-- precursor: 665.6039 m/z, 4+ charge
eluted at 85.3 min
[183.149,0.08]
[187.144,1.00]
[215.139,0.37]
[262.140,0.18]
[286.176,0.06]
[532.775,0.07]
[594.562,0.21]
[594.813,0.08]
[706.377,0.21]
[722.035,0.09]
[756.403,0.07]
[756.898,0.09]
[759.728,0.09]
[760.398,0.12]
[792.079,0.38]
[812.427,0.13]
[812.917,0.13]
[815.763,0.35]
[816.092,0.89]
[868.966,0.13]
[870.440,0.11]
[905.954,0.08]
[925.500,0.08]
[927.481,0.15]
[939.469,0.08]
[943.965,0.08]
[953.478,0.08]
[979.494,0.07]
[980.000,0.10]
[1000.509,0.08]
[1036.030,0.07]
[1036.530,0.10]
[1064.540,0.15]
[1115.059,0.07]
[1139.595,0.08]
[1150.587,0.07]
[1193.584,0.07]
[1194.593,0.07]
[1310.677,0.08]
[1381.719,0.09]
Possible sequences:
1. TIAPIIGRTAAQC[Carbamidomethyl]LEHYEFLLDK (0.90)
Mods: carbamidomethylation on C13
Mass error: +1.0 ppm
Bond coverage: 8 of 22
Taxon: Homo sapiens
Order not shown by the fragments: T1-I2, I6-L14, Y17-L21, D22-K23
Peak labels:
262.140: y2 +DK
927.481: y7
1064.540: y8 +H
532.775: y8^2
1193.584: y9 +E
722.035: y18^3
759.728: y19^3 +I
792.079: y20^3 +P
815.763: y21^3 +A
215.139: b2 +TI
286.176: b3 +A
187.144: a2
816.092: y21^3 M+1
1194.593: y9 M+1

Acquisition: Source organism: Homo sapiens. Sample details: strain: U2OS; treatment: untreated; time: 0 h; extract: His10-SUMO-2 conjugate purification (denaturing). The enzyme used for digestion was trypsin. Which fragmentation method? HCD.